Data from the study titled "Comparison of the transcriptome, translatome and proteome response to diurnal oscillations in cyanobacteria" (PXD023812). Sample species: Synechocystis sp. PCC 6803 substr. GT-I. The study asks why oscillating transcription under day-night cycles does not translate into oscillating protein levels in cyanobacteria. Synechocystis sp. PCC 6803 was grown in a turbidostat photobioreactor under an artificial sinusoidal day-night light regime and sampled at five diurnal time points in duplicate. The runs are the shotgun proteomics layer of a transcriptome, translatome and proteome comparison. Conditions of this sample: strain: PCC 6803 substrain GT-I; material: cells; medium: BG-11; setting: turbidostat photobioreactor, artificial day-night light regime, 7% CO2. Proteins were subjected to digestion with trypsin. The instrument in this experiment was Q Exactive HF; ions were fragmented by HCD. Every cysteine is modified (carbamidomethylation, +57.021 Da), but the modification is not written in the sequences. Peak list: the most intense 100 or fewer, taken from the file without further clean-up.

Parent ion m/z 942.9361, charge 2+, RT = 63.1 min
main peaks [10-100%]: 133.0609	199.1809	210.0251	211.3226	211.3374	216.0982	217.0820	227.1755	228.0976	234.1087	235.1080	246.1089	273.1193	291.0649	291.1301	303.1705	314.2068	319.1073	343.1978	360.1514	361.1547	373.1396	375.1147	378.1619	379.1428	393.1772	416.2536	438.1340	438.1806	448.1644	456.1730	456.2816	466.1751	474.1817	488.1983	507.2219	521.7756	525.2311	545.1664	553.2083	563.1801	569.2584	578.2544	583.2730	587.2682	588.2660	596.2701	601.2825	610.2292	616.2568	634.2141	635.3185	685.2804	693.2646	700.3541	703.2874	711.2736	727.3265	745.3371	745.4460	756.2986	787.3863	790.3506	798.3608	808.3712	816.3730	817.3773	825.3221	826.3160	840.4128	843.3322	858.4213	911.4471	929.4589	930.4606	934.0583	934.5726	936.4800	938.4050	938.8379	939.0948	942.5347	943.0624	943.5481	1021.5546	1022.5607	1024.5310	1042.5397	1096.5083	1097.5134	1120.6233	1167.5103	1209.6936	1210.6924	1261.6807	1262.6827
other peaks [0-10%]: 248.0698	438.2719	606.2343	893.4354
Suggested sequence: LISDGDVSAAISCAFSGTN
Chance of being right: 99%
PTMs: only the fixed ones | Formula: C78H125N21O31S | Error: +0.3 ppm | Backbone bonds with an ion: 15 of 18 | Source protein: D-fructose 1,6-bisphosphatase class 2/sedoheptulose 1,7-bisphosphatase (slr2094, P73922) | Residues: 195-213 | Species: Synechocystis sp.
Fragment annotation: y1 at 133.0609; y4-H2O at 360.1514; a2 at 199.1809; b10 at 929.4589; y2 at 234.1087; y2-H2O at 216.0982; internal SCA at 319.1073; y4 at 378.1619; internal SDGD at 375.1147; y5 at 525.2311; y3-H2O at 273.1193; internal SCAF at 466.1751; y8-H2O at 825.3221; b2 at 227.1755; internal SGT at 246.1089; y8 at 843.3322; b6 at 601.2825; b10-H2O at 911.4471; y5-H2O at 507.2219; y3 at 291.1301; b10 iso1 at 930.4606; internal SGT-H2O at 228.0976; b7 at 700.3541; y6 at 596.2701; b11 at 1042.5397; internal SAAI at 343.1978; y6-H2O at 578.2544; b6-H2O at 583.2730; y7 at 756.2986; b8 at 787.3863; y2-NH3 at 217.0820; internal FSGT at 393.1772; b9 at 858.4213; b9-H2O at 840.4128; internal ISC at 361.1547; internal CAF at 379.1428; b3 at 314.2068; internal FS at 235.1080; y12-H2O at 1167.5103; b11-H2O at 1024.5310; y9-H2O at 938.4050; internal SC at 248.0698